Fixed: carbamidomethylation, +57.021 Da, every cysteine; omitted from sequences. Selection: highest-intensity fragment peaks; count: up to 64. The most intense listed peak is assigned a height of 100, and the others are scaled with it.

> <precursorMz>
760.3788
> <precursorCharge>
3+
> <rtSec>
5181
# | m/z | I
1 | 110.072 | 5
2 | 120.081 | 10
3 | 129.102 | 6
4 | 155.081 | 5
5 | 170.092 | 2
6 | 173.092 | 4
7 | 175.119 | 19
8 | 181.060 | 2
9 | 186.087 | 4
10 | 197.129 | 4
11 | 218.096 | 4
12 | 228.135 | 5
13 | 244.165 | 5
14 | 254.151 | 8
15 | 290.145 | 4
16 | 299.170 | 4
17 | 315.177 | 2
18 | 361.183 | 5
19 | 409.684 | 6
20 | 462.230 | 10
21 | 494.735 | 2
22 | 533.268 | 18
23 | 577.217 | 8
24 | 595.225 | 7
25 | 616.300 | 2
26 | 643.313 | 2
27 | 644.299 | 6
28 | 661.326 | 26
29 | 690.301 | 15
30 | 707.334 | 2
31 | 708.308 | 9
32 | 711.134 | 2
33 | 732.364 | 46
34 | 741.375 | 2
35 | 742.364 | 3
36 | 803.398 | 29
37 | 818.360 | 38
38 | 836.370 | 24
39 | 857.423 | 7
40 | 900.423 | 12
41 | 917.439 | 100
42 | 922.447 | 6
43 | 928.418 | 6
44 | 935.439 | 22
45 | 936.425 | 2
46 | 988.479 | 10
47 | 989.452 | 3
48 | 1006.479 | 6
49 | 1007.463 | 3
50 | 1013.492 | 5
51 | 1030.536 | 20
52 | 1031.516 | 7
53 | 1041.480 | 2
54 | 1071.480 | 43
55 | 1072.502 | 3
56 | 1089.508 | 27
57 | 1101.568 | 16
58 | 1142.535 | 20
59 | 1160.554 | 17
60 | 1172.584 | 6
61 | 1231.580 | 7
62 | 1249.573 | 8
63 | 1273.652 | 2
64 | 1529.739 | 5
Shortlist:
1. [-17.0265]-QAM[+15.9949]HQLQVATAALNAAQATADR [confident, 99%]
PTMs: cyclisation to pyroglutamate on the N-terminus and oxidation on M3; Elemental formula: C94H155N31O33S; Theoretical neutral mass: 2278.1124 Da; Share of listed intensity explained: 77%; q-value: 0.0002; Source protein: Antifreeze protein Maxi (102654146, A0A7M7H625); Location: 169-190; Observed mass: 2278.115 Da; Stretches of unproven order: Q1-Q5, T10-A11
Assigned peaks: 917.439 is y9, 732.364 is y7, 818.360 is b7-18, 803.398 is y8, 1089.508 is b10-18, 661.326 is y6, 836.370 is b7, 935.439 is b8, 1030.536 is y10, 175.119 is y1, 533.268 is y5, 1160.554 is b11-18, 1101.568 is y11, 690.301 is b6-18, 900.423 is y9-17, 988.479 is b9-18, 462.230 is y4, 708.308 is b6, 577.217 is b5-18, 1231.580 is b12-18, 595.225 is b5, 1006.479 is b9, 644.299 is y6-17, 409.684 is b7-18^2+, 1013.492 is y10-17, 110.072 is immonium H, 361.183 is y3, 228.135 is QV internal, 1529.739 is b15-18, 155.081 is a2, 290.145 is y2, 299.170 is QVA internal, 186.087 is NA internal, 173.092 is AT internal, 989.452 is b9-17, 494.735 is b9-18^2+, 1273.652 is y13, 616.300 is b12-18^2+, 643.313 is y6-18

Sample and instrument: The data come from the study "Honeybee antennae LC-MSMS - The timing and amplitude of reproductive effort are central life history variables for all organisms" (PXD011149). organism=Apis mellifera. The study asks why honey bees selected for royal jelly production raise far more queens, focusing on sensory differences in nurse bees. Antennal proteomes of nurse bees from unselected Italian bees and royal jelly bees (3 colonies each) were compared by label-free quantification. Proteolysis was carried out with trypsin. Tandem mass spectra were obtained on Q Exactive.